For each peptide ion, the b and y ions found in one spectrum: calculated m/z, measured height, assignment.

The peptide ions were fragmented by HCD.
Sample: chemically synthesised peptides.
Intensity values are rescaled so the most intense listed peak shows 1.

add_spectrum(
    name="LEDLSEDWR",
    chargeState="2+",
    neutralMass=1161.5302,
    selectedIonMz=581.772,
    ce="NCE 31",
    mass=[175.119,243.134,358.161,361.198,471.245,476.225,558.277,605.268,692.300,802.346,805.384,920.411,1049.453],
    abundance=[0.044,0.322,0.361,0.535,0.010,0.074,0.004,0.100,0.503,0.008,0.262,1.000,0.248],
    annotation=["y1","b2","b3","y2","b4","y3","b5","y4","y5","b7","y6","y7","y8"]
)

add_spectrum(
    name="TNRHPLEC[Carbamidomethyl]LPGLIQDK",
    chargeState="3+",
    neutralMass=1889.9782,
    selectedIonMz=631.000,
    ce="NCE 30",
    mass=[147.113,216.098,255.133,262.140,303.659,360.201,372.199,385.724,390.198,424.722,442.266,503.282,504.738,509.258,561.280,606.311,609.806,616.366,638.317,643.345,673.388,691.871,694.859,719.395,751.401,760.401,770.441,815.430,838.451,848.437,872.944,883.525,895.473,1008.468,1043.555,1121.552,1172.598,1285.682],
    abundance=[0.043,0.004,0.016,0.059,0.039,0.144,0.081,0.335,0.091,0.229,0.034,0.065,0.772,0.300,0.313,0.005,0.012,0.031,0.080,0.006,0.115,0.064,0.067,0.053,0.032,0.004,1.000,0.014,0.014,0.067,0.006,0.059,0.006,0.064,0.062,0.116,0.075,0.005],
    annotation=["y1","b2","b4 2+","y2","b5 2+","b6 2+","b3","y7 2+","y3","b7 2+","y8 2+","y4","b8 2+","b4","b9 2+","b5","b10 2+","y5","b11 2+","y11 2+","y6","y12 2+","b12 2+","b6","b13 2+","y13 2+","y7","b14 2+","y14 2+","b7","b15 2+","y8","y15 2+","b8","y9","b9","y10","y11"]
)

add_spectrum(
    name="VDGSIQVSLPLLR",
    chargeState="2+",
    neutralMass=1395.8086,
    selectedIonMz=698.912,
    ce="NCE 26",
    mass=[175.119,215.103,272.124,288.203,359.156,401.287,463.295,472.240,498.340,519.837,591.864,600.299,611.424,649.377,698.456,699.367,786.399,797.524,899.483,925.583,1038.667,1125.699,1182.720,1297.747],
    abundance=[0.059,0.064,0.058,0.021,0.159,0.009,0.045,0.152,0.487,0.043,0.030,0.211,0.181,0.015,1.000,0.171,0.034,0.631,0.039,0.867,0.172,0.030,0.075,0.018],
    annotation=["y1","b2","b3","y2","b4","y3","y8 2+","b5","y4","y9 2+","y11 2+","b6","y5","y12 2+","y6","b7","b8","y7","b9","y8","y9","y10","y11","y12"]
)

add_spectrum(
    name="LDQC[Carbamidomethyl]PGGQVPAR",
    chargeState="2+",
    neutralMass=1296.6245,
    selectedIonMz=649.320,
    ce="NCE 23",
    mass=[175.119,229.118,343.209,357.177,391.219,442.277,471.235,517.208,535.264,570.336,592.777,614.260,627.357,671.282,684.379,728.303,781.432,856.362,941.462,955.430],
    abundance=[0.032,0.051,0.403,0.224,0.059,0.065,0.111,0.418,0.264,0.025,0.070,0.021,0.041,0.023,0.057,0.028,1.000,0.028,0.206,0.152],
    annotation=["y1","b2","y3","b3","y8 2+","y4","y9 2+","b4","y10 2+","y5","y11 2+","b5","y6","b6","y7","b7","y8","b8","y9","b9"]
)